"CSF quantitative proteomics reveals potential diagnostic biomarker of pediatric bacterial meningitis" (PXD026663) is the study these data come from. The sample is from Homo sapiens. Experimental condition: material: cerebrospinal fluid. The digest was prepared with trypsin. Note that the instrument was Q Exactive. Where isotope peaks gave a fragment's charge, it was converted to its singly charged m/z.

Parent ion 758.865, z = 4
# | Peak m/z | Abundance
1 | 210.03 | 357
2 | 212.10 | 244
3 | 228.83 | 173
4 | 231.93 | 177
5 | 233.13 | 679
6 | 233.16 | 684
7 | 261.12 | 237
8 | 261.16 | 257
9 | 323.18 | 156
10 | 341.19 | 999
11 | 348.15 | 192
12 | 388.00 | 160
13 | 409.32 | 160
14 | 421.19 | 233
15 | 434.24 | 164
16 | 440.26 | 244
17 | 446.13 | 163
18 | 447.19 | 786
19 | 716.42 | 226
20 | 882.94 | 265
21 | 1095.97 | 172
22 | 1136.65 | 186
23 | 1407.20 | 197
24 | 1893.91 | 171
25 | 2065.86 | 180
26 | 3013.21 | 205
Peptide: FLC[+57.0215]TGGVSPYADPNTC[+57.0215]RGDSGGPLIVH[+57.0215]K [35%]; else something else [65%]
Measured neutral mass: 3031.431 Da
Assigned peaks:
mz,ion
341.19,y2
440.26,y3
882.94,y16^2
261.16,b2
421.19,b3
323.18,y2-H2O
233.16,a2
212.10,internal GGP
348.15,internal SPY
447.19,internal PYAD